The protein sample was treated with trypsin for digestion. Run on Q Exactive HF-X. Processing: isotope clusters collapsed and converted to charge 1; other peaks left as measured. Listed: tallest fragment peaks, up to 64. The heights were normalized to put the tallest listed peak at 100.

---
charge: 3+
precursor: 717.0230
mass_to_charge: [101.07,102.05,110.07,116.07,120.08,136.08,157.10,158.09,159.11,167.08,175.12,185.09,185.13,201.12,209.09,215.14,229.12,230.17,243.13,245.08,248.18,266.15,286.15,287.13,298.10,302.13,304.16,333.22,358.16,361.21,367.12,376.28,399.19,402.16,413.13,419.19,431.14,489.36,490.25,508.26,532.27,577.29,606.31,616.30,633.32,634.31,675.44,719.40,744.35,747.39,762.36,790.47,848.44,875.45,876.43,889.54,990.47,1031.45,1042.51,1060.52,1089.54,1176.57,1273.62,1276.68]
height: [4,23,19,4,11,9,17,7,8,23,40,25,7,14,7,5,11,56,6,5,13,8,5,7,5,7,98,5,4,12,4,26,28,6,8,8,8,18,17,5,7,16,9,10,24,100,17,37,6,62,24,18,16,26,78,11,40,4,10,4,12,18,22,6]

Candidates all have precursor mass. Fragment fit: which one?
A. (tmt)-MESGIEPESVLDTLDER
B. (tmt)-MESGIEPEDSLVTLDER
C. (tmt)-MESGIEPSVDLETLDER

(tmt)-MESGIEPSVDLETLDER (C). The b and y ions that match come to 13 for A, 13 for B and 18 for C.

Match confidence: confident
Peak assignments: y1 (175.12), y2 (304.16), y3 (419.19), y4 (532.27), y5 (633.32), y6 (762.36), y7 (875.45), y8 (990.47), y9 (1089.54), y10 (1176.57), y11 (1273.62), b1 (361.21), b2 (490.25), b3 (577.29), b4 (634.31), b5 (747.39), b6 (876.43), b8 (1060.52), y1-NH3 (158.09), y2-H2O (286.15), y2-NH3 (287.13), y3-NH3 (402.16), y6-H2O (744.35), b4-H2O (616.30), b8-H2O (1042.51), a1 (333.22), a4 (606.31), a5 (719.40), a6 (848.44), int PS-CO (157.10), int PS-H2O (167.08), int PS (185.09), int DL-CO (201.12), int TL (215.14), int DL (229.12), int IE (243.13), int DE (245.08), int SVD (302.13), int DLE (358.16), int PSVD (399.19), Imm-E (102.05), whole tag (230.17)